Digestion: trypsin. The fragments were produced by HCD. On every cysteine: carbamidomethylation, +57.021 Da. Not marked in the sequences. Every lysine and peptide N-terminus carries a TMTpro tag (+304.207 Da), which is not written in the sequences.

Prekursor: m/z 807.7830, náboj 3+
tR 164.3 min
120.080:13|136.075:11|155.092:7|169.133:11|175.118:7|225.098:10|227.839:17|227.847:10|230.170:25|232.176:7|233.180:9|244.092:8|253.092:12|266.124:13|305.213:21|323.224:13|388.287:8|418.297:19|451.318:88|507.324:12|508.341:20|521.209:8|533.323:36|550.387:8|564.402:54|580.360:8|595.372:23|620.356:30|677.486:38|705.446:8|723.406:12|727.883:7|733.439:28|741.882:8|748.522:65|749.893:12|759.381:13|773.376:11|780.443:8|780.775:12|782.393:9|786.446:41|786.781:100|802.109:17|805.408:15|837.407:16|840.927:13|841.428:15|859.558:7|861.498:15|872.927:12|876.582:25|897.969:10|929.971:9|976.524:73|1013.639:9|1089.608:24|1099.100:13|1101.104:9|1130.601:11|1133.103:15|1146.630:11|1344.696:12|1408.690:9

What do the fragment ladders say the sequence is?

The precursor sits at m/z 807.7830 with charge 3+, so the neutral mass is 2420.327 Da.

Start at 19.018 (water plus a proton) and follow the y series from the C-terminus:
y1 451.318: +432.300 = K(+304.21)
y2 564.402: +113.084 = L/I
y3 677.486: +113.084 = L/I
y4 748.522: +71.036 = A
y5 876.582: +128.060 = Q
y6 1013.639: +137.057 = H
Subtracting the last y ion from MH+: 1407.70 = an open gap

b ions, from the N-terminus, starting at a proton (1.007):
b1 418.297: +417.290 = L/I with the terminal +304.21
b2 533.323: +115.026 = D
b3 620.356: +87.033 = S
b4 733.439: +113.083 = L/I
b5 861.498: +128.059 = Q
b6 976.524: +115.026 = D
b7 1089.608: +113.084 = L/I
b8 1146.630: +57.022 = G
b10 1408.690: +262.060 = a gap (could be D + M(+15.99), in either order)

That gives LDSLQDLG[gap 262.060]HQALLK; these steps do not settle the rest. Leu and Ile weigh the same, so both are written L.

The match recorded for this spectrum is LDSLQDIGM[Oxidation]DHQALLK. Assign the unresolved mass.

262.060 = M[Oxidation]D (calculated 262.062)
Total: 2420.323 Da calculated, 2420.327 Da from the precursor.

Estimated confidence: near certain
Peak labels: 225.098 [int DH-CO]; 244.092 [int QD]; 253.092 [int DH]; 266.124 [int HQ]; 305.213 [intact tag]; 418.297 [b1]; 451.318 [y1]; 507.324 [y6++]; 533.323 [b2]; 564.402 [y2]; 620.356 [b3]; 677.486 [y3]; 705.446 [a4]; 723.406 [y10++]; 733.439 [b4]; 748.522 [y4]; 773.376 [b11++]; 786.446 [precursor-CH4SO+++]; 786.781 [precursor-CH4SO+++ M+1]; 802.109 [precursor-NH3+++]; 837.407 [b12++]; 859.558 [y5-NH3]; 861.498 [b5]; 872.927 [b13++]; 876.582 [y5]; 976.524 [b6]; 1013.639 [y6]; 1089.608 [b7]; 1146.630 [b8]; 1344.696 [b10-CH4SO]; 1408.690 [b10]